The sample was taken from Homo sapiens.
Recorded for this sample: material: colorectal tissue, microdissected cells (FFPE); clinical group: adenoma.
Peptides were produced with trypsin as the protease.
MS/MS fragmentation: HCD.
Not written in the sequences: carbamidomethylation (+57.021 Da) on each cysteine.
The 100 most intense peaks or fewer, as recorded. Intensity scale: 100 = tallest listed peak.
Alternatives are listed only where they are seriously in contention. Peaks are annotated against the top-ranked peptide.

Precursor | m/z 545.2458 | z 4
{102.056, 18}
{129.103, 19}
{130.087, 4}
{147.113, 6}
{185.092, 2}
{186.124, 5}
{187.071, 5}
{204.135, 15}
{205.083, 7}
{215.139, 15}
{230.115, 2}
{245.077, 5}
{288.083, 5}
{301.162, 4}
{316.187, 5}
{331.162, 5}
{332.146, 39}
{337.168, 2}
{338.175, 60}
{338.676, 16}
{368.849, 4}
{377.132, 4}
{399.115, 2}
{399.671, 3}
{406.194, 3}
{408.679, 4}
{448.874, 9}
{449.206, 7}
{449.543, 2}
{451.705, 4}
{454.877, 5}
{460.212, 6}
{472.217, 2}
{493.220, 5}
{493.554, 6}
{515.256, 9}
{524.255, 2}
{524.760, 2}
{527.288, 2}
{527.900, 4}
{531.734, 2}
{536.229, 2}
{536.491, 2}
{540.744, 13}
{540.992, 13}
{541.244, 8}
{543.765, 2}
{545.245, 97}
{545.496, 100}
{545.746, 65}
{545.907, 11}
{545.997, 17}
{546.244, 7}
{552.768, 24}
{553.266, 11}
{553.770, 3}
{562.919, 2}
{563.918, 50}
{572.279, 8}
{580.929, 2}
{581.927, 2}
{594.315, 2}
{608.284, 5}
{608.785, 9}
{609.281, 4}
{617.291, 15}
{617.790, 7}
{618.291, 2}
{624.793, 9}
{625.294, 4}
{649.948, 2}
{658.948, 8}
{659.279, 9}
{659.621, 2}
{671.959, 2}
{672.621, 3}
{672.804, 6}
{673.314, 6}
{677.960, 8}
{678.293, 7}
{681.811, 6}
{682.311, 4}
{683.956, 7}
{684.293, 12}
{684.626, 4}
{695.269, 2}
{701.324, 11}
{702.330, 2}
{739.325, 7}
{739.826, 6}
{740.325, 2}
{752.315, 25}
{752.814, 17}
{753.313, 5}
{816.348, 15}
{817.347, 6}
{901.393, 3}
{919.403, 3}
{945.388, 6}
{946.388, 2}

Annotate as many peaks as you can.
[(102.056, "imm. E"), (129.103, "y1-H2O"), (130.087, "y1-NH3"), (147.113, "y1"), (186.124, "y2-H2O"), (187.071, "internal GE"), (204.135, "y2"), (245.077, "internal ED"), (301.162, "b3"), (338.175, "y6^2+"), (338.676, "y6^2+ iso1"), (368.849, "y10^3+"), (399.671, "b8-H2O^2+"), (408.679, "b8^2+"), (454.877, "y12^3+"), (460.212, "y8^2+"), (472.217, "internal GREE"), (493.220, "y13^3+"), (493.554, "y13^3+ iso1"), (515.256, "b5"), (524.255, "y9^2+"), (524.760, "y9^2+ iso1"), (536.229, "y14^3+"), (540.744, "p-H2O^4+"), (540.992, "p-NH3^4+"), (541.244, "p-NH3^4+ iso1"), (545.245, "p^4+"), (545.496, "p^4+ iso1"), (545.746, "p^4+ iso2"), (545.997, "p^4+ iso3"), (552.768, "y10^2+"), (553.266, "y10^2+ iso1"), (553.770, "y10^2+ iso2"), (572.279, "b6"), (608.284, "y11-H2O^2+"), (608.785, "y11-NH3^2+"), (609.281, "y11-NH3^2+ iso1"), (617.291, "y11^2+"), (617.790, "y11^2+ iso1"), (618.291, "y11^2+ iso2"), (658.948, "b18^3+"), (659.279, "b18^3+ iso1"), (672.804, "y12-H2O^2+"), (677.960, "b19^3+"), (678.293, "b19^3+ iso1"), (681.811, "y12^2+"), (682.311, "y12^2+ iso1"), (684.293, "b7-NH3"), (701.324, "b7"), (702.330, "b7 iso1"), (739.325, "y13^2+"), (739.826, "y13^2+ iso1"), (740.325, "y13^2+ iso2"), (752.315, "b14^2+"), (752.814, "b14^2+ iso1"), (753.313, "b14^2+ iso2"), (816.348, "b8"), (817.347, "b8 iso1"), (901.393, "y8-H2O"), (919.403, "y8"), (945.388, "b9"), (946.388, "b9 iso1")]

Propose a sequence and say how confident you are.
GSRVDGEDEEGKEDGREEGK
P(correct): 99%
Runners-up: none in contention

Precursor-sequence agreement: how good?
The calculated m/z equals 545.2440; accordingly, the error equals +3.3 ppm.

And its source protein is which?
A-kinase anchor protein 8-like (AKAP8L, Q9ULX6), residues 325 to 344.

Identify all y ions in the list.
y1, y2, y6, y8, y9, y10, y11, y12, y13 and y14.